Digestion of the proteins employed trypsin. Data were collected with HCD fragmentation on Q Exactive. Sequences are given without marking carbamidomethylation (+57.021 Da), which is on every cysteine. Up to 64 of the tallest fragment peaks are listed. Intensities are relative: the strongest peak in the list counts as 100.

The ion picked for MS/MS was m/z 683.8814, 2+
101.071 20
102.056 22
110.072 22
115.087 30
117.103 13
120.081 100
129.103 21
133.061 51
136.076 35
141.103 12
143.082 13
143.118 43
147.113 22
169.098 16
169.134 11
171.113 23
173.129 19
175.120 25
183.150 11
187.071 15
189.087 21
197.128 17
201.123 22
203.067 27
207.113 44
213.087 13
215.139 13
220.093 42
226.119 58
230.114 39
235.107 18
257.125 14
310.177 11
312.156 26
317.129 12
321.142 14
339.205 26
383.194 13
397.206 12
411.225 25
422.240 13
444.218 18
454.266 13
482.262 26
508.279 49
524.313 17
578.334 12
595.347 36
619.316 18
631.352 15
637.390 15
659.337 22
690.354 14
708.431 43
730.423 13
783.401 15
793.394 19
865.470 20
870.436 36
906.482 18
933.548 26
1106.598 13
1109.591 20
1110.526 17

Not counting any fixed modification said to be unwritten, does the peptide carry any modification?
No, none to report.

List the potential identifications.
  APVDVILPQITSN	99%

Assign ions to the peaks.
immonium Q: 101.071
y1: 133.061
a2: 141.103
b2: 169.098
y2-NH3: 203.067
y2: 220.093
int(PVD): 312.156
y3: 321.142
int(LPQ): 339.205
b4: 383.194
int(PVDV): 411.225
a5: 454.266
b5: 482.262
int(PVDVI): 524.313
b6: 595.347
int(PVDVIL): 637.390
y6: 659.337
b7: 708.431
b9: 933.548

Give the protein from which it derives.
Telomere-associated protein RIF1 (RIF1, E1C2U2, Gallus gallus), residues 2152 to 2164.

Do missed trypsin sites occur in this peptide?
Count: 0.

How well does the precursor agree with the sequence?
The deviation from the calculated m/z of 683.8825 is -1.6 ppm.